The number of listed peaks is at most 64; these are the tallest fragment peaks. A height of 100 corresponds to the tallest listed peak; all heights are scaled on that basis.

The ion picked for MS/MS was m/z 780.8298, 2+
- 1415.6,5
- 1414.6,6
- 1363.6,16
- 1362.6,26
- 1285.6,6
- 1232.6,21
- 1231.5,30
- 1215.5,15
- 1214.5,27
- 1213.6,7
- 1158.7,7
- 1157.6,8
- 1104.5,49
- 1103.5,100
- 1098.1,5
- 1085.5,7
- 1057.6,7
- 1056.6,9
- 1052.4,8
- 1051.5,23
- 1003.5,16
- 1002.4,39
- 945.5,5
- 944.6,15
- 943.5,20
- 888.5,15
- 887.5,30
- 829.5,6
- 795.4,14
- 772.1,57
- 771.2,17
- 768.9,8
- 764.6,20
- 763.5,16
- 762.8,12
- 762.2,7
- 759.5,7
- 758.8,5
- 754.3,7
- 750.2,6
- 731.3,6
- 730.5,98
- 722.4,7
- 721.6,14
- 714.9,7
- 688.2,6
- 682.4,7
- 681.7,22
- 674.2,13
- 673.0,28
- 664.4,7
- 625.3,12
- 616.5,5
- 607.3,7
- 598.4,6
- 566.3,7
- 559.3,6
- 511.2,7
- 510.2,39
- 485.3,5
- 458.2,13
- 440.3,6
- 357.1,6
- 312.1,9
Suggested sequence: TPMQTDDFDSFEK
Conf.: 99%
Mods: none; Molecular formula: C67H97N15O26S; Calculated mass: 1559.6450 Da; Cleavages seen: 10 of 12; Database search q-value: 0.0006; Species: Butyrivibrio fibrisolvens
Labelled peaks: 312.1 is b3-H2O; 440.3 is b4-H2O; 458.2 is b4; 510.2 is y4; 511.2 is y4 M+1; 559.3 is b5; 616.5 is y10²⁺; 625.3 is y5; 673.0 is y11-H2O²⁺; 681.7 is y11²⁺; 730.5 is y12²⁺; 754.3 is y6-H2O; 772.1 is precursor-H2O²⁺; 887.5 is y7; 888.5 is y7 M+1; 1002.4 is y8; 1003.5 is y8 M+1; 1051.5 is b9; 1052.4 is b9 M+1; 1085.5 is y9-H2O; 1103.5 is y9; 1104.5 is y9 M+1; 1213.6 is y10-H2O; 1214.5 is y10-NH3; 1215.5 is y10-NH3 M+1; 1231.5 is y10; 1232.6 is y10 M+1; 1285.6 is b11; 1362.6 is y11; 1363.6 is y11 M+1; 1414.6 is b12; 1415.6 is b12 M+1

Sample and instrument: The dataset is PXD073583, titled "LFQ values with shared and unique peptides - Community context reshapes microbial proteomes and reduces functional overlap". Proteolysis: trypsin. The technique used to fragment the peptides was CID. Fragment masses are of low resolution, good to about 0.5 m/z.